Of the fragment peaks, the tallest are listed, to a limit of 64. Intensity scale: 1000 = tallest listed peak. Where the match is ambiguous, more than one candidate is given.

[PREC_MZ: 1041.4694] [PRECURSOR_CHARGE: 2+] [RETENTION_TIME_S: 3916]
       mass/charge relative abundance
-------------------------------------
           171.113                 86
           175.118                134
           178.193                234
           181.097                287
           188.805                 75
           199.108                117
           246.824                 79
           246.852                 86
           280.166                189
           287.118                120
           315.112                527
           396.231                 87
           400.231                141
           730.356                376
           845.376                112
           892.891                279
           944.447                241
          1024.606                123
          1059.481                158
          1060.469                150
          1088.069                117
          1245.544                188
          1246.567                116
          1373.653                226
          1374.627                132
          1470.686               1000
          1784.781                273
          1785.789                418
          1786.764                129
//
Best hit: PTVPGC(+57.02)PGAWDVDSENPQR (confidence 99%)
PTMs: carbamidomethylation on C6
Calculated monoisotopic mass: 2080.9273 Da
Bond coverage: 10 of 18
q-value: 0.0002
From protein: Extended synaptotagmin-1 (ESYT1, Q9BSJ8)
Position in protein: 606-624
Protein's organism: Homo sapiens
Peak annotations:
* 1470.686 = y13
* 315.112 = int. PGC(+57.02)
* 1785.789 = y16 isotope
* 730.356 = y6
* 181.097 = b2-H2O
* 892.891 = y16^2+
* 1784.781 = y16
* 944.447 = y8
* 280.166 = b3-H2O
* 1245.544 = y10
* 1059.481 = y9
* 400.231 = y3
* 175.118 = y1
* 199.108 = b2
* 845.376 = y7
* 171.113 = a2

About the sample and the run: Species sampled: Homo sapiens. Recorded for this sample: material: retinal pigment epithelium, organelle-enriched fraction; clinical group: early AMD (Minnesota Grading System stage 2). enzyme=trypsin. The measurements were made on Orbitrap Fusion Lumos.